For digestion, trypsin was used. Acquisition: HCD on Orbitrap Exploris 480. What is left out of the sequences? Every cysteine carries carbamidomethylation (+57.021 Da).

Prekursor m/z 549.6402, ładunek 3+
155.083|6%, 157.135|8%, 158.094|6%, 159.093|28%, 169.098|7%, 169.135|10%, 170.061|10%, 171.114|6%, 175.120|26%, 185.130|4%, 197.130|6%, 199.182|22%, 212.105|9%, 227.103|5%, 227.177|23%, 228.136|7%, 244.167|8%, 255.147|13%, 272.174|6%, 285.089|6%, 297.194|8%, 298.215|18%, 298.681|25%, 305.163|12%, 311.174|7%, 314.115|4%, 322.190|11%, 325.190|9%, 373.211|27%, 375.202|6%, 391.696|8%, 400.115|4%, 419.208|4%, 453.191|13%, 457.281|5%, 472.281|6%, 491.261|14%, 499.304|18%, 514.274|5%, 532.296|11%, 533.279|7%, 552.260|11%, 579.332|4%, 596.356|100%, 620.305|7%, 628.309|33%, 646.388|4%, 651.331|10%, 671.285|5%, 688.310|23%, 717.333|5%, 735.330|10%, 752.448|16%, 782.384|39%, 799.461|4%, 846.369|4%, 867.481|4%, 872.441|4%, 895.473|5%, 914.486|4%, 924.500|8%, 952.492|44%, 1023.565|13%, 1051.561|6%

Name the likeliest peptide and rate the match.
RDIENPGLGVPGGLPR (99%)

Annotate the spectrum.
int. PG 155.083
y1-NH3 158.094
int. VP-CO 169.135
int. GL 171.114
y1 175.120
int. VP 197.130
int. NP 212.105
int. GLG 228.136
y2-NH3 255.147
y2 272.174
y6++ 298.681
int. GVPG 311.174
int. PGLG 325.190
b7++ 391.696
y5 499.304
y6-NH3 579.332
y6 596.356
b5 628.309
y8 752.448
b7 782.384
a8 867.481
b8 895.473
a9 924.500
b9 952.492
a10 1023.565
b10 1051.561

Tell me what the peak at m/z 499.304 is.
The peak at m/z 499.304 is assigned to y5, which represents the last 5 residues (GGLPR), charge 1+.